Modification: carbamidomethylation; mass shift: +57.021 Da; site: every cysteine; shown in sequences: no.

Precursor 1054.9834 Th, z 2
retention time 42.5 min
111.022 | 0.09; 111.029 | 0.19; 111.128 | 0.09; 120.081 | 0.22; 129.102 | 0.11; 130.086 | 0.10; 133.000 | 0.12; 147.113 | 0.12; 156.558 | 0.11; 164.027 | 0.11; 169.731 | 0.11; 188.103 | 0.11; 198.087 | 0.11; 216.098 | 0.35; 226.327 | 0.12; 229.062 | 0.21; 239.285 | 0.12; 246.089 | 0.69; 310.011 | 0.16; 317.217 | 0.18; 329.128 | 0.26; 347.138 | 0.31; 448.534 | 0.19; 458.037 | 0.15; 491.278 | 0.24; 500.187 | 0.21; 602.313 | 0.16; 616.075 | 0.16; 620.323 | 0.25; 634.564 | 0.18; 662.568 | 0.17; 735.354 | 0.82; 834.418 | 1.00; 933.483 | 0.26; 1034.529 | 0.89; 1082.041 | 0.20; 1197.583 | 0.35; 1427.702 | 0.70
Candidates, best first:
1) MNTSTFTEYTVVDESSVAK: very strong
Modifications: none; Molecular formula: C90H141N21O35S; Calculated mass: 2107.9620 Da; Precursor mass error: -4.6 ppm; Intensity explained: 75%; Bond coverage: 12 of 18; Protein: All-trans-retinol dehydrogenase [NAD(+)] ADH7 (ADH7, P40394); Location: 153-171; Species: Homo sapiens
Fragment annotation:
147.113	y1
317.217	y3
491.278	y5
620.323	y6
735.354	y7
834.418	y8
933.483	y9
1034.529	y10
1197.583	y11
1427.702	y13
246.089	b2
347.138	b3
129.102	y1-H2O
130.086	y1-NH3
602.313	y6-H2O
229.062	b2-NH3
329.128	b3-H2O
188.103	int(NT-CO)
198.087	int(NT-H2O)
216.098	int(NT)
120.081	imm(F)

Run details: Sample source (organism): Homo sapiens. Fragmentation technique: HCD.